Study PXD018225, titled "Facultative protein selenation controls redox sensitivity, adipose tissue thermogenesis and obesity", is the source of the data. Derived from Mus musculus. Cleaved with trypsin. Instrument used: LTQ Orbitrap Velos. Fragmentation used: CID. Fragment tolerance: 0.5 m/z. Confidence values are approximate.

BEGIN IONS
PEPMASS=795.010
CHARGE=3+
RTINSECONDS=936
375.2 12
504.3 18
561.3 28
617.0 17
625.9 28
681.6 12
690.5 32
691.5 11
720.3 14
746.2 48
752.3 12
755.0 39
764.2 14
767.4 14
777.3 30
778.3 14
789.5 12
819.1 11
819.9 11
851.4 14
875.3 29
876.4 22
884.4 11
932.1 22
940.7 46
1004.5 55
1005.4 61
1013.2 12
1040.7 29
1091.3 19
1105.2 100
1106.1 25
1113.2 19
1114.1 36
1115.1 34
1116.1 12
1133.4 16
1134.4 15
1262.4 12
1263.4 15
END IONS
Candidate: [TMT6plex]-EEEEEEEENRMSEEAER [99%]
Formula: C90[13C]4H148N25[15N]O44S | Calculated monoisotopic mass: 2381.9968 Da | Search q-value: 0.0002
Matched peaks: b16++ at 1105.2, b14++ at 1005.4, b6 at 1004.5, b4 at 746.2, b13++ at 940.7, y12++ at 755.0, y11++ at 690.5, b5 at 875.3, b15++ at 1040.7, y9++ at 561.3, y10++ at 625.9, y4 or y8++ at 504.3, b7 at 1133.4, y7 at 851.4, y6 at 720.3, b8 at 1262.4, y16++ at 1013.2, y3 at 375.2